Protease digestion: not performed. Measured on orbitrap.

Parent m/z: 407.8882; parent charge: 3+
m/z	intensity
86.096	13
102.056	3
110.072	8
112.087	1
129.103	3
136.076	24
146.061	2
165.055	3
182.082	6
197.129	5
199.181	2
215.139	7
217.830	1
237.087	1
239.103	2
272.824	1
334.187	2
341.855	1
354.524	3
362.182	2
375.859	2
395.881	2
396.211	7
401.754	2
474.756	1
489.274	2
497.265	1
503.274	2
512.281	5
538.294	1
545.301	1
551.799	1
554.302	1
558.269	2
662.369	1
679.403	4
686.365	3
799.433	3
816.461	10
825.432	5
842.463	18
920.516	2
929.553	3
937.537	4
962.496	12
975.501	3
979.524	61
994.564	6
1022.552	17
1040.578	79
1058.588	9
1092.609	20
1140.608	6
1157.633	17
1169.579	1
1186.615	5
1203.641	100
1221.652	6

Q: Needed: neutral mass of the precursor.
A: Taking the proton mass 1.00728 off the m/z and then multiplying by 3 gives 1220.643 Da.

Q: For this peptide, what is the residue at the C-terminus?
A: Tyrosine, i.e. Y.

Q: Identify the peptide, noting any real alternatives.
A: ELHRKRYGY (near certain, 99%)

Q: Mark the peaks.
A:
86.096: imm(L/I)
102.056: a1
110.072: imm(H)
112.087: imm(R-NH3)
136.076: imm(Y)
182.082: y1
215.139: a2
239.103: y2
362.182: b3-H2O
512.281: b8-NH3++
538.294: y8-NH3++
558.269: y4
686.365: y5
825.432: y6-NH3
842.463: y6
962.496: y7-NH3
979.524: y7
1040.578: b8
1092.609: y8
1221.652: p

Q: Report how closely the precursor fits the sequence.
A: Taking 407.8878 as the calculated m/z, the error equals +1.1 ppm.

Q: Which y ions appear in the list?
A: y1, y2, y4, y5, y6, y7 and y8.

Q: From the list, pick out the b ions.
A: b8.